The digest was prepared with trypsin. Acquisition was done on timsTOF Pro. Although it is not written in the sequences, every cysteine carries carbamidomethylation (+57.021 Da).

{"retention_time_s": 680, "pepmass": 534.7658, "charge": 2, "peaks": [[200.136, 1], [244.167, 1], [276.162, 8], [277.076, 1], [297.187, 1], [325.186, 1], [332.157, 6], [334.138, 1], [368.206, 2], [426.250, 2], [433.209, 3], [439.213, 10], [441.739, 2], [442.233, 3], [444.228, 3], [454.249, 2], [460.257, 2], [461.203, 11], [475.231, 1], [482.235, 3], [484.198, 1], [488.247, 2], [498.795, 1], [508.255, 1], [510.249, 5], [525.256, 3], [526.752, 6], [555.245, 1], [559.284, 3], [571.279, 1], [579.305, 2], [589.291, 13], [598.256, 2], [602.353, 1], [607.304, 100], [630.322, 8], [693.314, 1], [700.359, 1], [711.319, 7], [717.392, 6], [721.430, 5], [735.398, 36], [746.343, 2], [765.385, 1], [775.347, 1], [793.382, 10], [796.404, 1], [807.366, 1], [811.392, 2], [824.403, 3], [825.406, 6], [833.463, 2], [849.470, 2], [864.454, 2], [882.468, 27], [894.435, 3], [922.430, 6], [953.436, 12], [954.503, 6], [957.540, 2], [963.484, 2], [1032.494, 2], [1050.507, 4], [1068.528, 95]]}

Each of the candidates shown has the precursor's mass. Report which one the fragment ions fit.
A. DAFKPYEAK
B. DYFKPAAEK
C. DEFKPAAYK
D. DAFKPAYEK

Option D.

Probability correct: 99%
What each peak is: 607.304 y5, 1068.528 prec, 735.398 y6, 882.468 y7, 589.291 y5-H2O, 461.203 PAYE internal, 793.382 b7, 439.213 y3, 630.322 b6, 717.392 y6-H2O, 332.157 PAY internal, 922.430 b8, 510.249 y4, 894.435 a8, 559.284 b5, 368.206 y6++, 441.739 y7++, 864.454 y7-H2O, 765.385 a7, 334.138 b3